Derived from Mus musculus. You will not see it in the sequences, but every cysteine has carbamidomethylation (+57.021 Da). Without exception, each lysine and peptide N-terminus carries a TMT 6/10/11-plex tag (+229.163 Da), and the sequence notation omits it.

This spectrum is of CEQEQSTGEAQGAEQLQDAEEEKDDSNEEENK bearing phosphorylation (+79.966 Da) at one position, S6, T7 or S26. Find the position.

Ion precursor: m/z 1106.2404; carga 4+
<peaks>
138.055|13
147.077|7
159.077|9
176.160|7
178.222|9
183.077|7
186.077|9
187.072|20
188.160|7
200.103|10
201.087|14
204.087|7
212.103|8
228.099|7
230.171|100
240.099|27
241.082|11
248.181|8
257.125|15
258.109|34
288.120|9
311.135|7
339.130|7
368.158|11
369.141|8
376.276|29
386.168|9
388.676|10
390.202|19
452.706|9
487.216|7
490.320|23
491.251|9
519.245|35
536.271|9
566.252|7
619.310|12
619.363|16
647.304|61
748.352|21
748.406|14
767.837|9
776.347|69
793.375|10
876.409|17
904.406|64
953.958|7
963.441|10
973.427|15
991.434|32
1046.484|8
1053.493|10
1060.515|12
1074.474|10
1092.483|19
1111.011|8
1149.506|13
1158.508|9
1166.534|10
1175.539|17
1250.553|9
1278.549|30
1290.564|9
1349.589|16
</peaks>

Agreement with b(7) at 1092.483, b(9) at 1278.549 and b(10) at 1349.589 is found for S26 but not for T7. b(6) at 991.434, b(7) at 1092.483 and b(9) at 1278.549: consistent with S26, not with S6. Site = S26; peptide = CEQEQSTGEAQGAEQLQDAEEEKDDS(ph)NEEENK.

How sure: 0.99
Labelled peaks: {"y(1)": 376.276, "y(2)": 490.320, "y(3)": 619.363, "y(4)": 748.406, "b(1)": 390.202, "b(2)": 519.245, "b(3)": 647.304, "b(4)": 776.347, "b(5)": 904.406, "b(6)": 991.434, "b(7)": 1092.483, "b(8)": 1149.506, "b(9)": 1278.549, "b(10)": 1349.589, "y(7)-H3PO4": 1060.515, "y(8)-H3PO4": 1175.539, "y(9)-H3PO4": 1290.564, "y(14)-H3PO4²⁺": 1053.493, "y(15)-H3PO4²⁺": 1111.011, "b(6)-H2O": 973.427, "b(7)-H2O": 1074.474, "a(2)": 491.251, "a(3)": 619.310, "a(4)": 748.352, "a(5)": 876.409, "a(6)": 963.441, "a(9)": 1250.553, "internal-TG": 159.077, "internal-EA-H2O": 183.077, "internal-GE": 187.072, "internal-AQ": 200.103, "internal-EA": 201.087, "internal-EQ-H2O": 240.099, "internal-AQG": 257.125, "internal-EQ": 258.109, "internal-TGE": 288.120, "internal-QEQ-H2O": 368.158, "internal-QEQ": 386.168, "whole tag": 230.171}